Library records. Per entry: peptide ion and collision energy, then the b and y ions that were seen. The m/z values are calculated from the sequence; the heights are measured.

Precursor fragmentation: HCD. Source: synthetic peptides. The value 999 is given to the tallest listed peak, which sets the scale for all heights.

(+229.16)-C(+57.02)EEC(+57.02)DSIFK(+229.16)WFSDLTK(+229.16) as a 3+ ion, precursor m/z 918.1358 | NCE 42
376.276 999 y(1)
390.201 480 b(1)
477.323 579 y(2)
519.243 420 b(2)
590.407 819 y(3)
648.286 350 b(3)
705.434 280 y(4)
741.940 90 y(8)++
792.466 390 y(5)
808.317 100 b(4)
814.397 350 b(9)++
815.474 50 y(9)++
907.436 80 b(10)++
915.532 100 y(11)++
923.344 959 b(5)
939.535 360 y(6)
980.971 50 b(11)++
1010.376 420 b(6)
1082.000 190 b(13)++
1123.460 190 b(7)
1125.614 260 y(7)
1270.528 170 b(8)

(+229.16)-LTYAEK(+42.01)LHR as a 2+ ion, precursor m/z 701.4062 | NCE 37
175.119 999 y(1)
312.178 180 y(2)
343.254 440 b(1)
425.262 80 y(3)
444.302 260 b(2)
489.279 30 b(6)++
595.367 300 y(4)
607.365 200 b(3)
614.350 50 b(8)++
678.402 210 b(4)
724.410 70 y(5)
795.447 120 y(6)
807.445 310 b(5)
958.510 170 y(7)
977.551 380 b(6)
1059.558 390 y(8)
1090.635 200 b(7)
1227.693 100 b(8)

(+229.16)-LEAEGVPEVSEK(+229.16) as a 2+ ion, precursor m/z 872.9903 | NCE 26
343.254 150 b(1)
376.276 150 y(1)
472.297 180 b(2)
505.318 50 y(2)
543.334 90 b(3)
592.350 120 y(3)
672.377 230 b(4)
691.419 100 y(4)
729.398 180 b(5)
820.461 10 y(5)
828.466 809 b(6)
917.514 999 y(6)
1016.583 50 y(7)
1054.562 90 b(8)
1073.604 190 y(8)
1153.630 70 b(9)
1202.647 80 y(9)
1240.662 20 b(10)
1273.684 130 y(10)
1369.705 60 b(11)
1402.726 110 y(11)

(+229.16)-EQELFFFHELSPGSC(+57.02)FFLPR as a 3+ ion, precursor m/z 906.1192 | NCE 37
175.119 100 y(1)
272.172 230 y(2)
359.213 100 b(1)
385.256 60 y(3)
487.271 100 b(2)
532.324 40 y(4)
540.768 60 y(9)++
616.314 430 b(3)
654.335 390 b(8)++
718.856 539 b(9)++
729.398 739 b(4)
773.877 30 y(13)++
775.398 70 b(10)++
818.914 70 b(11)++
839.423 50 y(6)
876.466 999 b(5)
926.455 40 y(7)
983.477 100 y(8)
1023.535 789 b(6)
1080.530 729 y(9)
1167.562 420 y(10)
1170.603 519 b(7)
1280.646 310 y(11)
1409.688 170 y(12)
1546.747 40 y(13)

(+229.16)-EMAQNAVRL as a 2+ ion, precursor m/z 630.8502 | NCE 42
132.102 120 y(1)
288.203 230 y(2)
359.213 999 b(1)
387.271 80 y(3)
458.309 140 y(4)
490.253 549 b(2)
561.290 899 b(3)
565.303 150 b(8)++
572.352 140 y(5)
689.349 909 b(4)
700.410 90 y(6)
771.447 200 y(7)
803.392 759 b(5)
874.429 519 b(6)
902.488 310 y(8)
973.497 210 b(7)